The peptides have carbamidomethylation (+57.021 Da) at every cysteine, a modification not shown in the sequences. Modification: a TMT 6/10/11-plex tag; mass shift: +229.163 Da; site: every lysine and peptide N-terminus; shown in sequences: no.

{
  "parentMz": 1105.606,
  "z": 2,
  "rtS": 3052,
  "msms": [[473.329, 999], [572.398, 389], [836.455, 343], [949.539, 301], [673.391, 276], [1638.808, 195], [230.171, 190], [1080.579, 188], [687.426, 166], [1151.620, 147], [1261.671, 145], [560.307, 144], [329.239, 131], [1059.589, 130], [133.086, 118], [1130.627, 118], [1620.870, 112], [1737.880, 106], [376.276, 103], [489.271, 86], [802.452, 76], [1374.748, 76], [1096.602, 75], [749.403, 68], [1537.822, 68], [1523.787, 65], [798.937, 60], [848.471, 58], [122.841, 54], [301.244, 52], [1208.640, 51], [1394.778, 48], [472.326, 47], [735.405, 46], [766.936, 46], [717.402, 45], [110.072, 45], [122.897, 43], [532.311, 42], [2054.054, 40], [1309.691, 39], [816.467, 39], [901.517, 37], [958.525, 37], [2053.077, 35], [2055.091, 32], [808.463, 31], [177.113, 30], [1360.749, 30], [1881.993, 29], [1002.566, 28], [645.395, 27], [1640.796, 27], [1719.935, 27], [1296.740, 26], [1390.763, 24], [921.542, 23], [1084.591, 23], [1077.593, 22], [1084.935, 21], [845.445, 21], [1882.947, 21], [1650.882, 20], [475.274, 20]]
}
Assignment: VCALYIMAGTVDDVPK
Match probability: 99%
Mods: only the fixed ones; Theoretical neutral mass: 2209.1892 Da; Cleavages seen: 15 of 15; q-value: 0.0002; Protein match: Malectin (Mlec, Q5FVQ4); Measured neutral mass: 2209.197 Da
Ions assigned: 230.171 (cleaved tag), 301.244 (a1), 329.239 (b1), 376.276 (y1), 473.329 (y2), 489.271 (b2), 532.311 (a3), 560.307 (b3), 572.398 (y3), 645.395 (a4), 673.391 (b4), 687.426 (y4), 802.452 (y5), 808.463 (a5), 836.455 (b5), 901.517 (y6), 921.542 (a6), 949.539 (b6), 1002.566 (y7), 1059.589 (y8), 1080.579 (b7), 1096.602 (precursor-18^2), 1130.627 (y9), 1151.620 (b8), 1208.640 (b9), 1261.671 (y10), 1309.691 (b10), 1374.748 (y11), 1523.787 (b12), 1537.822 (y12), 1638.808 (b13), 1737.880 (b14)

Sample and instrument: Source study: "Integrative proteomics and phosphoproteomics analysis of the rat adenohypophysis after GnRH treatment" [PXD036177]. Source organism: Rattus norvegicus. Sample details: material: adenohypophysis; multiplexed conditions: negative control and GnRH (gonadorelin) treated. The proteins were cleaved with trypsin. Spectra from Q Exactive HF, fragmentation method HCD.